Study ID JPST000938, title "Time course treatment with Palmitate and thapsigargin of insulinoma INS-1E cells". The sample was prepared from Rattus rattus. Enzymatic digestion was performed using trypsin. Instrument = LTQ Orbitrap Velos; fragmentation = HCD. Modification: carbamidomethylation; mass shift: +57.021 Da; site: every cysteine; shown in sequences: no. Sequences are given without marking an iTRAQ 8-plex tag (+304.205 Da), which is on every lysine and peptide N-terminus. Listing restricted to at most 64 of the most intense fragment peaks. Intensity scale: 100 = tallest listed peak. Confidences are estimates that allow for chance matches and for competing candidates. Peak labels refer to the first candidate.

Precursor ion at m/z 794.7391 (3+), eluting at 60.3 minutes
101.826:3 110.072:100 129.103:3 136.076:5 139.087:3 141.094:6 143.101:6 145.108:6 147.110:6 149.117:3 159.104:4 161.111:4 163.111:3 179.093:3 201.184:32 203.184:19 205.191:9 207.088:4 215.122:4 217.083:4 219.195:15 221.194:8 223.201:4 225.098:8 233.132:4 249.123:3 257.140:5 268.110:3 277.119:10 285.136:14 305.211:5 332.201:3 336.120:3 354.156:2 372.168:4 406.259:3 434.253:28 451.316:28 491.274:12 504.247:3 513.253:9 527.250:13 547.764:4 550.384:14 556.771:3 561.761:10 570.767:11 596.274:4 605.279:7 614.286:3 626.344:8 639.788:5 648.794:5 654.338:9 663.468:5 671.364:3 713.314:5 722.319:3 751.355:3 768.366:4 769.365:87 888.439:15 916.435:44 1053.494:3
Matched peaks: 451.316 [y1+ +K], 550.384 [y2+ +V], 663.468 [y3+ +I], 434.253 [b1+ +E], 491.274 [b2+ +G], 654.338 [b3+ +Y], 769.365 [b4+ +D], 916.435 [b5+ +F], 1053.494 [b6+ +H], 527.250 [b6++], 570.767 [b7++ +S], 614.286 [b8++ +S], 722.319 [b10++ +SE], 751.355 [b4-H2O+], 561.761 [b7-H2O++], 605.279 [b8-H2O++], 648.794 [b9-H2O++], 713.314 [b10-H2O++], 406.259 [a1+], 626.344 [a3+], 888.439 [a5+], 207.088 [int(HS-H2O)], 217.083 [int(SE)], 225.098 [int(HS)], 249.123 [int(EF-CO)], 257.140 [int(FH-CO)], 277.119 [int(EF)], 285.136 [int(FH)], 336.120 [int(GYD)], 354.156 [int(FHS-H2O)], 372.168 [int(FHS)], 110.072 [imm H], 136.076 [imm Y], 305.211 [intact tag]
Rank 1: EGYDFHSSSEFEIVK
Match confidence: confident, 99%
Elemental formula: C94[13C]14H160N24[15N]2O34; Bond coverage: 12 of 14; Protein match: Alpha-centractin (Actr1a, P85515); Location: 201-215